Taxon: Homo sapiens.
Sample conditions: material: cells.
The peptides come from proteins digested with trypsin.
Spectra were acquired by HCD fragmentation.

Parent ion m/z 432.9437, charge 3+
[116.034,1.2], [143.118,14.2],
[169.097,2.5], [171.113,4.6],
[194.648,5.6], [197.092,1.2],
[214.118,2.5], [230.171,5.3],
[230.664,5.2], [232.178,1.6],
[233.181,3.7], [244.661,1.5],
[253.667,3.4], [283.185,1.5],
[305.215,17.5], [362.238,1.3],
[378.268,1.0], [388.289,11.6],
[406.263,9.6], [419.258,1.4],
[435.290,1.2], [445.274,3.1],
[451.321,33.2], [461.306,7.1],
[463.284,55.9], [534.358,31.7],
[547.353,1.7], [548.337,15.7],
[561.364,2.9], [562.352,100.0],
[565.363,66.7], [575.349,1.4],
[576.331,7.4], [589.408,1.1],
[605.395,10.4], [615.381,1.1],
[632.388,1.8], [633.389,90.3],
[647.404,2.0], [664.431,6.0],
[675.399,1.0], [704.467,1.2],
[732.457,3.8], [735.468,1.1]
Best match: (tmtpro)-TGVAVNK(tmtpro)
Posterior probability: 0.99
Modifications: a TMTpro tag on the N-terminus and a TMTpro tag on K7
Theoretical neutral mass: 1295.8058 Da
Mass error: +2.6 ppm
Share of listed intensity explained: 87%
Cleavages seen: 6 of 6
Protein: Filamin-A (FLNA, P21333)
Organism: Homo sapiens
Observed mass: 1295.809 Da
Peak identities: 562.352 is b3+; 633.389 is b4+; 565.363 is y2+; 463.284 is b2+; 451.321 is y1+; 534.358 is a3+; 305.215 is cleaved tag; 548.337 is y2-NH3+; 143.118 is int VA-CO; 605.395 is a4+; 406.263 is b1+; 664.431 is y3+; 171.113 is int VA; 732.457 is b5+; 445.274 is b2-H2O+; 214.118 is int VN; 647.404 is y3-NH3+; 547.353 is y2-H2O+; 283.185 is y2++; 704.467 is a5+; 435.290 is a2+; 735.468 is y4+; 615.381 is b4-H2O+; 378.268 is a1+